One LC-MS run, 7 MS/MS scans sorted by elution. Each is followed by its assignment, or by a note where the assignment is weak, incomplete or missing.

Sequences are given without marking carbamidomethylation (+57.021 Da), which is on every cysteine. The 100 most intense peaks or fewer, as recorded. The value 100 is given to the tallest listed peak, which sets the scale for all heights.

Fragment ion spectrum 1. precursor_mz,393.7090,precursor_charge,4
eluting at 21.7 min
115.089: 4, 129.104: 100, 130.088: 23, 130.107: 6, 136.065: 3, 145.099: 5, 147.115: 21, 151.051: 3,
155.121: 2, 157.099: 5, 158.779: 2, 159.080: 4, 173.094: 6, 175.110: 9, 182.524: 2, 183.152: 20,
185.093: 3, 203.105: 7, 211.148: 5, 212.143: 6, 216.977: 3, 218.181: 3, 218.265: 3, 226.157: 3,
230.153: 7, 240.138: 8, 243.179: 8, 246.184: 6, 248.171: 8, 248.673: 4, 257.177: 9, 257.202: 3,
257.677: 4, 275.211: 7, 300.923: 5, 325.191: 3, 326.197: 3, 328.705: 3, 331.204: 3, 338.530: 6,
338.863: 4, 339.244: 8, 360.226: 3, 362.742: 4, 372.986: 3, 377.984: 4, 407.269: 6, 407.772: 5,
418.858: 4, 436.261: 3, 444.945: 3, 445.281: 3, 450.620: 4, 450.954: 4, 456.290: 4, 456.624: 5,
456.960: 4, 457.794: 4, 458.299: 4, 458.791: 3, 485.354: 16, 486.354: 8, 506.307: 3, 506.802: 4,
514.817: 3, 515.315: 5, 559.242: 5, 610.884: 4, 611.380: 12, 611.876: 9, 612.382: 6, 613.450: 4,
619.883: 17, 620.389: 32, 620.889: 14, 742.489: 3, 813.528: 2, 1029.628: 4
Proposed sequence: no confident match

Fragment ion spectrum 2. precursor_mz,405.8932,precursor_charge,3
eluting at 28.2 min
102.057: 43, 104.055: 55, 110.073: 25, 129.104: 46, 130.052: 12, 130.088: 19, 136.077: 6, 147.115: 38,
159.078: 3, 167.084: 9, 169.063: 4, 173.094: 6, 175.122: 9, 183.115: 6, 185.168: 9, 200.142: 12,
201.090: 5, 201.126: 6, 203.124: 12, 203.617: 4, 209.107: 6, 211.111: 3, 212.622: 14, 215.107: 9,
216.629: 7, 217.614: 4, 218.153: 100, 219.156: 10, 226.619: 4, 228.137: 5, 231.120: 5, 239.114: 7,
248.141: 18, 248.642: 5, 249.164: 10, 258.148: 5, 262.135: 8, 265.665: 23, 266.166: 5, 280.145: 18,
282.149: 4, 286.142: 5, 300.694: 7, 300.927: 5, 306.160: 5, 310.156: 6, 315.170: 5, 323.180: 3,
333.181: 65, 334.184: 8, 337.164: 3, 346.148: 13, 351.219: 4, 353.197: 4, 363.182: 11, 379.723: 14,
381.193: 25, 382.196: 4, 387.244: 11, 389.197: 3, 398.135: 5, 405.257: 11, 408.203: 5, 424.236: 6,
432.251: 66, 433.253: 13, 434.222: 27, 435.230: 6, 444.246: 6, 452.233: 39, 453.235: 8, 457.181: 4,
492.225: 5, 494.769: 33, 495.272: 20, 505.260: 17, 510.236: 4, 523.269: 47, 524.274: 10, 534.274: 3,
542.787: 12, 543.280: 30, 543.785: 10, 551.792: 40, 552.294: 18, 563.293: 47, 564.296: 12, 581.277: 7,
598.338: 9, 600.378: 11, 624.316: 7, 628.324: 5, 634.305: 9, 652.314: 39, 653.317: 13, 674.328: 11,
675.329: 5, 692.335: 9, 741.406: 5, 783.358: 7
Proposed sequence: INTEIDAQRR (0.90)
Calculated mass: 1214.6367 Da
Precursor error: +17.3 ppm
Ions assigned: 102.057: immonium E, 175.122: y1, 200.142: a2, 211.111: b2-NH3, 228.137: b2, 265.665: y4^2, 266.166: y4^2+i, 323.180: y5^2, 379.723: y6^2, 444.246: y7^2, 494.769: y8^2, 495.272: y8^2+i, 542.787: y9-H2O^2, 543.280: y9-NH3^2, 543.785: y9-NH3^2+i, 551.792: y9^2, 552.294: y9^2+i, 628.324: y5-NH3, 741.406: y6-NH3
Probably co-isolated: AAHTAAEMVDAK [z=3] - 147.115: y1, 218.153: y2, 280.145: b3, 333.181: y3, 381.193: b4, 432.251: y4, 452.233: b5, 523.269: b6, 563.293: y5, 652.314: b7, 692.335: y6, 783.358: b8

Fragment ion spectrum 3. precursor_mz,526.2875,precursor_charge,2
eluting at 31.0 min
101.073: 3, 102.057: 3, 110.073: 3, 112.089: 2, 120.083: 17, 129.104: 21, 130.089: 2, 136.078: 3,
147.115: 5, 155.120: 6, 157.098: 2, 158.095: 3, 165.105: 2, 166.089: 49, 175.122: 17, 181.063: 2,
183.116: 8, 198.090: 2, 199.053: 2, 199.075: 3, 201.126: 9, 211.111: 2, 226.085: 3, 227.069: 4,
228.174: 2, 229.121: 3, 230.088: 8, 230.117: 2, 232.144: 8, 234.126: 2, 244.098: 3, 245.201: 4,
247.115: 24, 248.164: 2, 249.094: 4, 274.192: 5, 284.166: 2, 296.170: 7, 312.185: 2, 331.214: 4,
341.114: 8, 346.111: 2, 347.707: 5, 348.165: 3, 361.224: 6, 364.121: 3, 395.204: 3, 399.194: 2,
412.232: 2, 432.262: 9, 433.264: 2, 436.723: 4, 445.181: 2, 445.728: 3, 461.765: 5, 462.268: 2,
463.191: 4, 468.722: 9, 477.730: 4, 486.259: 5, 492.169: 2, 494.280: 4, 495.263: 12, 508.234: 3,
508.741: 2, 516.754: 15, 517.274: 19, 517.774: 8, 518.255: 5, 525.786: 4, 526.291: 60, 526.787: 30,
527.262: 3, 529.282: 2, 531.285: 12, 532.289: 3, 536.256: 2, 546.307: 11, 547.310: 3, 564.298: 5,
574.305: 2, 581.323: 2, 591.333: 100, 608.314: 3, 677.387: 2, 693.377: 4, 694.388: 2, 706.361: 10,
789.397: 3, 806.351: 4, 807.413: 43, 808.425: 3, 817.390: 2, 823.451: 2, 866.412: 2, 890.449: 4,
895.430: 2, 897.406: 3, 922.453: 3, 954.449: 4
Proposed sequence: EVEISYRR (0.90)
Calculated mass: 1050.5458 Da
Precursor error: +13.9 ppm
Ions assigned: 102.057: a1, 112.089: immonium R-NH3, 136.078: immonium Y, 158.095: y1-NH3, 175.122: y1, 201.126: a2, 211.111: b2-H2O, 229.121: b2, 347.707: y5^2, 412.232: y6^2, 461.765: y7^2, 462.268: y7^2+i, 564.298: y4-NH3, 581.323: y4, 677.387: y5-NH3, 823.451: y6
Probably co-isolated: VM[Oxidation]TDPYVGR [z=2] - 232.144: y2, 247.115: b2, 331.214: y3, 348.165: b3, 463.191: b4, 494.280: y4, 591.333: y5, 706.361: y6, 807.413: y7, 954.449: y8

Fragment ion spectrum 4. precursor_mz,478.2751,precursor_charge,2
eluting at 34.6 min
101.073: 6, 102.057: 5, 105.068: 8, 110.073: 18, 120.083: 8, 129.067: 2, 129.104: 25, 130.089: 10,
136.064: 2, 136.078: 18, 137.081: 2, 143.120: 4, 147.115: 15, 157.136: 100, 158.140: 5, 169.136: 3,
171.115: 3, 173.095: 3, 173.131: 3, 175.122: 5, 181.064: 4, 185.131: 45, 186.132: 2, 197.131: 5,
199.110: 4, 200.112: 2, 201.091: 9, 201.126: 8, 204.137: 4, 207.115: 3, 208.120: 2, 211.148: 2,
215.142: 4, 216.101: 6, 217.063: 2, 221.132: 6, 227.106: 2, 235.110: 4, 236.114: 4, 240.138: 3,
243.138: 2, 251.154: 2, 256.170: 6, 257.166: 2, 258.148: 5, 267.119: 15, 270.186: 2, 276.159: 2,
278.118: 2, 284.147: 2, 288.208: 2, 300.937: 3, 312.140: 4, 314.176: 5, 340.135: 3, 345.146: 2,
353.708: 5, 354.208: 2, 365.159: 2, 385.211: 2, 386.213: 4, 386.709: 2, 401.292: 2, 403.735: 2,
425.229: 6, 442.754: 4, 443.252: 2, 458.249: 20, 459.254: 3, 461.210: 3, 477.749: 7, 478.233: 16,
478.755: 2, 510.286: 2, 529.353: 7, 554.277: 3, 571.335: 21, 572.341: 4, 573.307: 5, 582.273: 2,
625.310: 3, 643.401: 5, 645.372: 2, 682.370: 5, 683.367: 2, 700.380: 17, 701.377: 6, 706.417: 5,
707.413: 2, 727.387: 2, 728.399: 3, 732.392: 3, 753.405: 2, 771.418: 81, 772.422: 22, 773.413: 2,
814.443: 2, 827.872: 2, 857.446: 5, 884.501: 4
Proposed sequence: no confident match

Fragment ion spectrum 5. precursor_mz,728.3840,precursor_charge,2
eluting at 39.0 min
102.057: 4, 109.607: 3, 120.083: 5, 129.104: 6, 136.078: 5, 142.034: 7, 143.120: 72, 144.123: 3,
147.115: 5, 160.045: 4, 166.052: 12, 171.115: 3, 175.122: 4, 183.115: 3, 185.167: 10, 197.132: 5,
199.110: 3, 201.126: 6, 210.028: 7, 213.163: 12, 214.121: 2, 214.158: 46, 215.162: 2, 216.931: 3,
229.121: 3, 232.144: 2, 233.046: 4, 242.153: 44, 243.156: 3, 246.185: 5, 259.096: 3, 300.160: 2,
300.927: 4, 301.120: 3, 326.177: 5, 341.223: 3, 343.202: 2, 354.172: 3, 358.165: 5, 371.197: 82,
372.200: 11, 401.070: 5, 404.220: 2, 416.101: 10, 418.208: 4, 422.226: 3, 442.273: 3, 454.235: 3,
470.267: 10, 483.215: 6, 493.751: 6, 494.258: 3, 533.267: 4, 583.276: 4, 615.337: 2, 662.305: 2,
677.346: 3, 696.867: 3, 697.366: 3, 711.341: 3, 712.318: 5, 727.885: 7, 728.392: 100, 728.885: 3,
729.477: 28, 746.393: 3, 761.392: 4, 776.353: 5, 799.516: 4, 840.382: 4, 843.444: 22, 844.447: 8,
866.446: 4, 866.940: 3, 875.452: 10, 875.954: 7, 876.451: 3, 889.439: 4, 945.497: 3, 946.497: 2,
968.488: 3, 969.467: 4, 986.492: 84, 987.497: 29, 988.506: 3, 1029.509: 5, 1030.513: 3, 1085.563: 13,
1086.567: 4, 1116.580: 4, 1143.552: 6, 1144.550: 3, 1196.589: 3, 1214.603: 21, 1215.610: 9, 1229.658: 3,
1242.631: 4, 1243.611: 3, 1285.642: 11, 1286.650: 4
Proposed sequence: no confident match

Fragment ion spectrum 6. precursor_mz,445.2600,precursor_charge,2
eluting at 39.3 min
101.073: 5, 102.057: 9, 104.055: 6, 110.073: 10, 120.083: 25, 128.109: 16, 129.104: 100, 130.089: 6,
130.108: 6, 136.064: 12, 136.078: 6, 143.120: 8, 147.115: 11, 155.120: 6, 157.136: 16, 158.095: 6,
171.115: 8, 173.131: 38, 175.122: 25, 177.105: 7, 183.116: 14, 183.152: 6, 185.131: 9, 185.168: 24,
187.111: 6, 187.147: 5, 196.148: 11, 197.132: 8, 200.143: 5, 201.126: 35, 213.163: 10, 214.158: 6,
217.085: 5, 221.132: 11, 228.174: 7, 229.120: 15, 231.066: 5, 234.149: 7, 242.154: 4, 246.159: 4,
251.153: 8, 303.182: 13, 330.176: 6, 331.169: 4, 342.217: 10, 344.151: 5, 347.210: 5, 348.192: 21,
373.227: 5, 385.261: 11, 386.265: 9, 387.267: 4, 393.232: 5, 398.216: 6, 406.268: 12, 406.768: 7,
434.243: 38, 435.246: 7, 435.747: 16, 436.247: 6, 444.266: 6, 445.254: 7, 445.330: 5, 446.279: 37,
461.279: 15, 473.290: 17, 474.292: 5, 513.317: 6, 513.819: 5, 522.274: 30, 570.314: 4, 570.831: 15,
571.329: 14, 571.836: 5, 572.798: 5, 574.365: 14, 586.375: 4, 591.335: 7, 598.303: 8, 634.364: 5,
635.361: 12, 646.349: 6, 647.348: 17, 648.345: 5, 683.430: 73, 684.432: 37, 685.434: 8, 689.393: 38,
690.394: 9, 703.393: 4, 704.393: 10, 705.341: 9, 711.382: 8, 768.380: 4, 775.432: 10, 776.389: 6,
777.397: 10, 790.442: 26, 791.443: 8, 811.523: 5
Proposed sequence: VTDISNLK (0.80) or IDSILNSK (0.15)
Another sequence also explains some of the peaks.
Ions assigned for the first candidate: 129.104: y1-H2O, 130.089: y1-NH3, 130.108: y1-H2O+i, 147.115: y1, 173.131: a2, 183.116: b2-H2O, 201.126: b2, 461.279: y4, 574.365: y5, 689.393: y6, 690.394: y6+i, 790.442: y7, 791.443: y7+i

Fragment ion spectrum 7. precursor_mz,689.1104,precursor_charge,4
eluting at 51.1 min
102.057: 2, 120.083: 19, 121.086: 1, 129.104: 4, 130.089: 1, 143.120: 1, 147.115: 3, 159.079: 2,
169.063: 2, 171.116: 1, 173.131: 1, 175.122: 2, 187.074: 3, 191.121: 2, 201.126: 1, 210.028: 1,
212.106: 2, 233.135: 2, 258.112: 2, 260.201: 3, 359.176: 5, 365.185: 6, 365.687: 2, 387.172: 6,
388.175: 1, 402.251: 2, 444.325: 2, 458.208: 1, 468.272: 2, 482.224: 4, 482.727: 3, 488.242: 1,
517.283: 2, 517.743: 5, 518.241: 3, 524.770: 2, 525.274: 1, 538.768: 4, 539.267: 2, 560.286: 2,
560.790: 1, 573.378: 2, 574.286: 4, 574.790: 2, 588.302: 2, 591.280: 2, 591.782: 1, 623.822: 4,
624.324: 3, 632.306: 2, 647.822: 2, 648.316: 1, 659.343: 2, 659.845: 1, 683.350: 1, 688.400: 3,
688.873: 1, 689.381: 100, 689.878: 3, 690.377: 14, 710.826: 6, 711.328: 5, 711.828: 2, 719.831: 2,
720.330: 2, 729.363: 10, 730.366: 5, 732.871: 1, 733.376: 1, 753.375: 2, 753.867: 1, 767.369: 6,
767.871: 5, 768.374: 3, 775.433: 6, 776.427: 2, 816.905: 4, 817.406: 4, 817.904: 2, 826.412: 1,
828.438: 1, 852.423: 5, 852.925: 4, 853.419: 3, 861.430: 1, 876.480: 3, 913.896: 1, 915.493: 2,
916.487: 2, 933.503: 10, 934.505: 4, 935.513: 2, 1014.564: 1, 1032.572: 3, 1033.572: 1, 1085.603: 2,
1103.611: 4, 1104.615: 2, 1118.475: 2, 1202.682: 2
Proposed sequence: EGAFATTVAHDSHNIVAVGTSDEAILK (0.99)
Calculated mass: 2752.3668 Da
Precursor error: +16.6 ppm
Ions assigned: 102.057: a1, 120.083: immonium F, 121.086: immonium F+i, 129.104: y1-H2O, 130.089: y1-NH3, 143.120: internal-VA-CO, 147.115: y1, 159.079: a2, 169.063: b2-H2O, 171.116: internal-VA, 173.131: internal-TV-CO, 187.074: b2, 201.126: internal-TV, 258.112: b3, 260.201: y2, 387.172: b4-H2O, 388.175: b4-H2O+i, 444.325: y4, 458.208: b5-H2O, 710.826: b14-H2O^2, 711.328: b14-H2O^2+i, 711.828: b14-H2O^2+2i, 719.831: b14^2, 720.330: b14^2+i, 767.369: b15-H2O^2, 767.871: b15-H2O^2+i, 768.374: b15-H2O^2+2i, 775.433: y7, 816.905: b16-H2O^2, 817.406: b16-H2O^2+i, 817.904: b16-H2O^2+2i, 852.423: b17-H2O^2, 852.925: b17-H2O^2+i, 853.419: b17-H2O^2+2i, 861.430: b17^2, 876.480: y8, 915.493: y9-H2O, 933.503: y9, 934.505: y9+i, 935.513: y9+2i, 1014.564: y10-H2O, 1032.572: y10, 1033.572: y10+i, 1085.603: y11-H2O, 1103.611: y11, 1104.615: y11+i, 1202.682: y12

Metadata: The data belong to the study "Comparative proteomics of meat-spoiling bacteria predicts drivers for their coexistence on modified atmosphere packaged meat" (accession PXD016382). Experimental condition: material: bacterial cells; medium: meat simulation medium; time: exponential growth phase. The digestion used trypsin. MS2 spectra: HCD, acquired on Q Exactive HF-X.